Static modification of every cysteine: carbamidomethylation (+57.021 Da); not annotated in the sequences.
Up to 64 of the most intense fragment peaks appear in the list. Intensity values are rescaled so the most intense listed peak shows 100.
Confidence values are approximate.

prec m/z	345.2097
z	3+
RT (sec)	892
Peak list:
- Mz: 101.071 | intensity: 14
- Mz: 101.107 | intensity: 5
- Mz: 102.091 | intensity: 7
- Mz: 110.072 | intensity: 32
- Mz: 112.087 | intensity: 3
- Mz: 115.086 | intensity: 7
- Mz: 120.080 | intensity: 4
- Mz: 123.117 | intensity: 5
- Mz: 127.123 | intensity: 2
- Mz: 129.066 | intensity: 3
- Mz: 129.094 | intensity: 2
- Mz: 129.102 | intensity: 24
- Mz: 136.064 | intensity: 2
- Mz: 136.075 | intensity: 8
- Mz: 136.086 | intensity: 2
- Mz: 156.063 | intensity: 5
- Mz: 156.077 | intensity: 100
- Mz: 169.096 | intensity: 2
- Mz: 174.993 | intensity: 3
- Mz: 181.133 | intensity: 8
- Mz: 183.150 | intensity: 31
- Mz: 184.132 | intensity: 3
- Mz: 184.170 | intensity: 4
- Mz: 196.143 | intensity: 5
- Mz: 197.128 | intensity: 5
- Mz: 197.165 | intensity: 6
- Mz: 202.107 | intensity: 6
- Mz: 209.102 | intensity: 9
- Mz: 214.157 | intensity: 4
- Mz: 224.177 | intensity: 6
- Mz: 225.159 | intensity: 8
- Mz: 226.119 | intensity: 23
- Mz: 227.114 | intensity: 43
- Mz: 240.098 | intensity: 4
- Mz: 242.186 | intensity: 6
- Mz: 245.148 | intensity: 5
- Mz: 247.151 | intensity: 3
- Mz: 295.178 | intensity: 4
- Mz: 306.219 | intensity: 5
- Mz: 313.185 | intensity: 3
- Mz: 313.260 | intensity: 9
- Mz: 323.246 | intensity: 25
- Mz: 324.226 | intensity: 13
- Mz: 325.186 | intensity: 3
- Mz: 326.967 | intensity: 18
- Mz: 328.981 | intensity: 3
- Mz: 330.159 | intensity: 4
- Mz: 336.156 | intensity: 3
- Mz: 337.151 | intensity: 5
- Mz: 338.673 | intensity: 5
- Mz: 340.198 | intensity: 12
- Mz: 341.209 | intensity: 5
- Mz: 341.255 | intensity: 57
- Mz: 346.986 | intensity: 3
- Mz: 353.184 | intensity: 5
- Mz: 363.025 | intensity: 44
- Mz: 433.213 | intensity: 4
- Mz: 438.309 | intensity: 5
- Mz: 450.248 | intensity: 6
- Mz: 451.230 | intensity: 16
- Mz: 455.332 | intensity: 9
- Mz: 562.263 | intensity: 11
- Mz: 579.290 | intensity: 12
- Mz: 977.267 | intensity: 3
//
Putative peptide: KLVPQQLAH [secure, 99%]
PTMs: none
Intensity explained: 59%
Cleavages seen: 6 of 8
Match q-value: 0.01
Protein match: Cytochrome c oxidase subunit 5B, mitochondrial (COX5B, P10606)
Taxon: Homo sapiens
Fragment annotation: y1 156.08; y2 227.11; y3 340.20; b2 242.19; b3 341.26; b4 438.31; y2-H2O 209.10; y4-H2O 450.25; y4-NH3 451.23; y4-NH3 2+ 226.12; y5-NH3 579.29; y6-NH3 2+ 338.67; b2-H2O 224.18; b2-NH3 225.16; b3-H2O 323.25; b3-NH3 324.23; a1 101.11; a3 313.26; internal VP 197.13; internal QLA 313.19; internal VPQ 325.19; imm(Q) 101.07; imm(H) 110.07

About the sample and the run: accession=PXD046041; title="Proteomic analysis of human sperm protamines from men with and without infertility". The sample comes from Homo sapiens. Sample details: material: sperm; extract: acid-extracted protamines, gel bands of protamine 1 and 2. Enzymatic digestion was performed using chymotrypsin. The spectra were recorded on Orbitrap Fusion Lumos.